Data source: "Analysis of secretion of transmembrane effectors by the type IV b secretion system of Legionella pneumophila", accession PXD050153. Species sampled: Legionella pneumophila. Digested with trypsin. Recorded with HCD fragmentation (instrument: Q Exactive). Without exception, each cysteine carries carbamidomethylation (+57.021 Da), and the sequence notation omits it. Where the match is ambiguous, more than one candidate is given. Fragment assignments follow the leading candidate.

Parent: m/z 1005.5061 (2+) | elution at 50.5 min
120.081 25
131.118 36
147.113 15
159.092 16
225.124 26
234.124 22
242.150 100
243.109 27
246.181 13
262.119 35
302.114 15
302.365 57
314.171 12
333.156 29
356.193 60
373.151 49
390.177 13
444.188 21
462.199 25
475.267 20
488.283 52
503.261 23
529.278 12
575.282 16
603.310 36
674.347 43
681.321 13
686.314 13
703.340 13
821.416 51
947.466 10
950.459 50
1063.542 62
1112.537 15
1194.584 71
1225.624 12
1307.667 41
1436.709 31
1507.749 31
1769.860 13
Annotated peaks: 147.113 [y1+ +K]; 246.181 [y2+ +V]; 488.283 [y4+ +NQ]; 603.310 [y5+ +D]; 674.347 [y6+ +A]; 821.416 [y7+ +F]; 950.459 [y8+ +E]; 1063.542 [y9+ +L]; 1194.584 [y10+ +M]; 1307.667 [y11+ +L]; 1436.709 [y12+ +E]; 1507.749 [y13+ +A]; 242.150 [b2+ +LQ]; 356.193 [b3+ +N]; 503.261 [b4+ +F]; 703.340 [b6+ +AE]; 947.466 [b8+ +LM]; 225.124 [b2-NH3+]; 686.314 [b6-NH3+]; 475.267 [a4+]; 234.124 [int(NF-CO)]; 243.109 [int(QN)]; 262.119 [int(NF)]; 314.171 [int(AEL)]; 333.156 [int(NFA)]; 390.177 [int(QNF)]; 462.199 [int(NFAE)]; 120.081 [imm. F]
Likeliest peptide: LQNFAELMLEFADNQVK - confident
Modifications: none
Calculated monoisotopic mass: 2008.9928 Da
Error: +2.4 ppm
Explained intensity: 77%
Bonds covered: 14 of 16
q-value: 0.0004